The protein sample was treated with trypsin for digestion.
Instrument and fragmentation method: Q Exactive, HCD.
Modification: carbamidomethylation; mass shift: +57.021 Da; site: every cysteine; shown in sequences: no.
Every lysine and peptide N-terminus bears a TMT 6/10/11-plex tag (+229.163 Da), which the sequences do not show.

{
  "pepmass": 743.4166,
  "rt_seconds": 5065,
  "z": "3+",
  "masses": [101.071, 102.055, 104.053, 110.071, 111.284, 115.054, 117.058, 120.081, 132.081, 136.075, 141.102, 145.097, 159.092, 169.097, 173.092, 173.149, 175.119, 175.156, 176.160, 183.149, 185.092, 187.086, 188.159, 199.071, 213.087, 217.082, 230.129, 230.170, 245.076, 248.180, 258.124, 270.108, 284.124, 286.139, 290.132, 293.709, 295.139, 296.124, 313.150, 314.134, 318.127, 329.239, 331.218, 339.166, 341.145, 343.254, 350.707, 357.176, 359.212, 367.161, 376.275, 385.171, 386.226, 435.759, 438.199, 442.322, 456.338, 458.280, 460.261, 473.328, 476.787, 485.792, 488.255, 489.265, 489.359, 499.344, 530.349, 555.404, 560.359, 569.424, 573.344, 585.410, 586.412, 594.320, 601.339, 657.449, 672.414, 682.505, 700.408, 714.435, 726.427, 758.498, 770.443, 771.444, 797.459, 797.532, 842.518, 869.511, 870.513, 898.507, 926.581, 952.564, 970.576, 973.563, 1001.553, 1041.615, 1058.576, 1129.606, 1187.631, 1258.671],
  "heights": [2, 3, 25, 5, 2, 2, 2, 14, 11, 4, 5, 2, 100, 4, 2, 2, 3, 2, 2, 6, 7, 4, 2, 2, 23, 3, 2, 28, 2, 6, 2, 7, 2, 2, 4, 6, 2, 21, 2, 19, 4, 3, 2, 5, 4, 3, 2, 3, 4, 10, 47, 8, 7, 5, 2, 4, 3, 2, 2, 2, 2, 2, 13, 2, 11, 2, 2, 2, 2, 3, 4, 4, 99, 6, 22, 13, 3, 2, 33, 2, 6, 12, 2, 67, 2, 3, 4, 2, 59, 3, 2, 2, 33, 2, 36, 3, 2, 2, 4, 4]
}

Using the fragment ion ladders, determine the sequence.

Since the precursor at m/z 743.4166 has charge 3+, its neutral mass is 2227.228 Da.

The y series goes from the C-terminus, and its starting value is water plus a proton (19.018):
y1 376.275: +357.257 = K(+229.16)
y2 489.359: +113.084 = L/I
y3 586.412: +97.053 = P
y4 657.449: +71.037 = A
y5 758.498: +101.049 = T
y7 970.576: +212.078 = a gap, perhaps D + P
y8 1041.615: +71.039 = A
Intact peptide (MH+) less the final y ion: 1186.62 = residues not identified by this step

b-ion series, N-terminus onward, starting at 1.007 (a proton):
b1 359.212: +358.205 = E with the terminal +229.16
b2 488.255: +129.043 = E
b3 601.339: +113.084 = L/I
b4 700.408: +99.069 = V
b5 771.444: +71.036 = A
b6 870.513: +99.069 = V
b7 1001.553: +131.040 = M
b8 1187.631: +186.078 = W
b9 1258.671: +71.040 = A

Combined: EELVAVMWA[212.078]TAPLK. These steps give only the mass of each gap. Leu and Ile weigh the same, so both are written L.

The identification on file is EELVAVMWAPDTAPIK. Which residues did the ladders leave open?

212.078 Da is PD, whose residues add up to 212.080.
Its calculated mass is 2227.233 Da, and the precursor gives 2227.228.

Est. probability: 99%
Fragment assignments:
- 102.055: imm E
- 104.053: imm M
- 141.102: internal AP-CO
- 145.097: internal TA-CO
- 159.092: imm W
- 169.097: internal AP
- 173.092: internal TA
- 185.092: internal PD-CO
- 199.071: internal DT-H2O
- 213.087: internal PD
- 217.082: internal DT
- 230.129: internal WA-CO
- 230.170: tag ion
- 258.124: internal WA
- 284.124: internal APD
- 290.132: internal MW-CO
- 293.709: y_3²⁺
- 296.124: internal PDT-H2O
- 314.134: internal PDT
- 318.127: internal MW
- 331.218: a_1
- 359.212: b_1
- 376.275: y_1
- 385.171: internal APDT
- 460.261: a_2
- 476.787: y_7-H2O²⁺
- 485.792: y_7²⁺
- 488.255: b_2
- 489.359: y_2
- 573.344: a_3
- 586.412: y_3
- 601.339: b_3
- 657.449: y_4
- 672.414: a_4
- 700.408: b_4
- 758.498: y_5
- 771.444: b_5
- 842.518: a_6
- 870.513: b_6
- 952.564: y_7-H2O
- 970.576: y_7
- 973.563: a_7
- 1001.553: b_7
- 1041.615: y_8
- 1187.631: b_8
- 1258.671: b_9